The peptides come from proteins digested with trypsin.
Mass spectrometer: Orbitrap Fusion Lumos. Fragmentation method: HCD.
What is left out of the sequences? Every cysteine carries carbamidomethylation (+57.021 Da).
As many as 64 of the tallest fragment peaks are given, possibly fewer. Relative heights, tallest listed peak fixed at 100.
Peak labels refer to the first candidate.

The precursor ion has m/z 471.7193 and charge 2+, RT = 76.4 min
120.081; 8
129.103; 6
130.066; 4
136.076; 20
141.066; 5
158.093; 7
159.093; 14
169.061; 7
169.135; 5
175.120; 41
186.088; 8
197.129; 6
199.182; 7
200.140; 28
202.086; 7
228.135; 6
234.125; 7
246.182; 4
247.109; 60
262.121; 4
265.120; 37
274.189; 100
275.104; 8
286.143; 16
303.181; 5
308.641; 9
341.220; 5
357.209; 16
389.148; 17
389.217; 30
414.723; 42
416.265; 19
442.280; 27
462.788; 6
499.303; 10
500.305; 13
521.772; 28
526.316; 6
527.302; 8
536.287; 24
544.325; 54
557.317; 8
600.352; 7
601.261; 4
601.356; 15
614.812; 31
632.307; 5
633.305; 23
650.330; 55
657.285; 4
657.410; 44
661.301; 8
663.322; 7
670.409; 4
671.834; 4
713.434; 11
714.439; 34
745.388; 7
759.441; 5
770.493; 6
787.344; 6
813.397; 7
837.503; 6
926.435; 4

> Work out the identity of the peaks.
175.12 y1 +R; 274.19 y2 +V; 389.22 y3 +D; 536.29 y4 +F; 650.33 y5 +N; 813.40 y6 +Y; 158.09 y1-NH3; 633.31 y5-NH3; 275.10 b2-H2O; 389.15 b3-H2O; 265.12 a2; 120.08 immonium F; 136.08 immonium Y

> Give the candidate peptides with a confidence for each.
EYNFDVR
Certainty: 0.99
Probable co-eluting peptide: NLLTPVQR, charge 2, m/z 470.78; its peaks: 228.14 b2; 303.18 y2; 341.22 b3; 499.30 y4; 600.35 y5; 713.43 y6